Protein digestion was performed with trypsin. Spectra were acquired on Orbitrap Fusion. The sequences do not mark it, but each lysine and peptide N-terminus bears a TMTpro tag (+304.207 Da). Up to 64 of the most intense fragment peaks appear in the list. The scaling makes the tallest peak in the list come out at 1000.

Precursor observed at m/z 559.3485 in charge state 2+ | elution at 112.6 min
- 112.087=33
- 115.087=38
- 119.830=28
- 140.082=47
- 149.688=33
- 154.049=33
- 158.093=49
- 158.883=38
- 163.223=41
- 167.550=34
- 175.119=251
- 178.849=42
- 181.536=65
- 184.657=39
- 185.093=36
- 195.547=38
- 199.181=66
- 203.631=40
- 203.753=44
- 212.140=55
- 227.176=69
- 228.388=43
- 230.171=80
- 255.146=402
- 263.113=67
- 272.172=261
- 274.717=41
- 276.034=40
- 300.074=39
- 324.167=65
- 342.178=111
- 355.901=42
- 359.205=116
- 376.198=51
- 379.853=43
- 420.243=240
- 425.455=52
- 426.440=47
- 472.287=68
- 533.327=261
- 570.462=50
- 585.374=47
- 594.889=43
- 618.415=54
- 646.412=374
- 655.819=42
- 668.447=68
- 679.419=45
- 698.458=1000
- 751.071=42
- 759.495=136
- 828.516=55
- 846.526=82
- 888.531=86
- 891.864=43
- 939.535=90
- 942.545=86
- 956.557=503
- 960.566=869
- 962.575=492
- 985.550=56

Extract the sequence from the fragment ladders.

The 2+ precursor ion, m/z 559.3485, has neutral mass 1116.682 Da.

y series from the C-terminal end, starting value H2O + H+ (19.018):
y1 175.119: +156.101 = R
y2 272.172: +97.053 = P
y3 359.205: +87.033 = S
y4 472.287: +113.082 = L/I
y5 585.374: +113.087 = L/I
y6 698.458: +113.084 = L/I
MH+ - last y ion: 419.23 = D with the terminal +304.21

b ions, from the N-terminus, starting at a proton (1.007):
b1 420.243: +419.236 = D with the terminal +304.21
b2 533.327: +113.084 = L/I
b3 646.412: +113.085 = L/I
b4 759.495: +113.083 = L/I
b5 846.526: +87.031 = S
Whole peptide (MH+, less water) minus the last b ion: 253.15 = a gap that fits P + R (order open)

Peptide: DLILSPR | calculated mass: 1116.683 Da. Telling L from I takes more than these masses.

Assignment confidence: 99%
Assignments: 175.119 -> y1 | 272.172 -> y2 | 359.205 -> y3 | 472.287 -> y4 | 585.374 -> y5 | 698.458 -> y6 | 420.243 -> b1 | 533.327 -> b2 | 646.412 -> b3 | 759.495 -> b4 | 846.526 -> b5 | 158.093 -> y1-17 | 255.146 -> y2-17 | 342.178 -> y3-17 | 828.516 -> b5-18 | 618.415 -> a3 | 185.093 -> int SP | 199.181 -> int LI-28 | 227.176 -> int LI | 112.087 -> Imm-R-17